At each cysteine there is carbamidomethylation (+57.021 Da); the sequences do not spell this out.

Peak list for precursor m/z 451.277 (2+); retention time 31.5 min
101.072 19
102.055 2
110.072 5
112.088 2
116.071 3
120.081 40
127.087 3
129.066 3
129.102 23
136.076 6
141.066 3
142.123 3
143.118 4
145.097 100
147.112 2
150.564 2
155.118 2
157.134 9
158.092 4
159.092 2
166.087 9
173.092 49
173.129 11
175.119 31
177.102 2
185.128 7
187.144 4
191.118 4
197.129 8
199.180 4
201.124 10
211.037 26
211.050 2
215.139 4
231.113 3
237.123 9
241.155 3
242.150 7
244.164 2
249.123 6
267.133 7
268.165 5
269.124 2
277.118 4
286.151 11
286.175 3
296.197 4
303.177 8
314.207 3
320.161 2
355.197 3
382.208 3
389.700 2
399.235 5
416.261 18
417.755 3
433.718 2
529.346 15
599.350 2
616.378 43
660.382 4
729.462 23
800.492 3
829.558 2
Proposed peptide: TALSIIQR [0.99]
Backbone bonds with an ion: 7 of 7
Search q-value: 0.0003
Measured neutral mass: 900.539 Da
Order taken from the database: none
Identified fragments: 101.072: Q immonium, 112.088: R-NH3 immonium, 145.097: a2, 157.134: int. AL-CO, 158.092: y1-NH3, 173.092: b2, 173.129: int. LS-CO, 175.119: y1, 185.128: int. AL, 201.124: int. LS, 242.150: int. IQ, 268.165: b3-H2O, 286.151: y2-NH3, 286.175: b3, 296.197: int. LSI-H2O, 303.177: y2, 314.207: int. LSI, 355.197: b4-H2O, 399.235: y3-NH3, 416.261: y3, 529.346: y4, 599.350: y5-NH3, 616.378: y5, 729.462: y6, 800.492: y7

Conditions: Sample source (organism): Macrostomum lignano. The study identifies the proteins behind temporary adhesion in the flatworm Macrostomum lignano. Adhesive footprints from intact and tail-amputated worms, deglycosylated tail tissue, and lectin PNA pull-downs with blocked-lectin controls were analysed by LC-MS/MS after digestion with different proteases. Recorded for this sample: strain: DV1. Proteolysis was carried out with trypsin. Instrument: Q Exactive (fragmentation by HCD).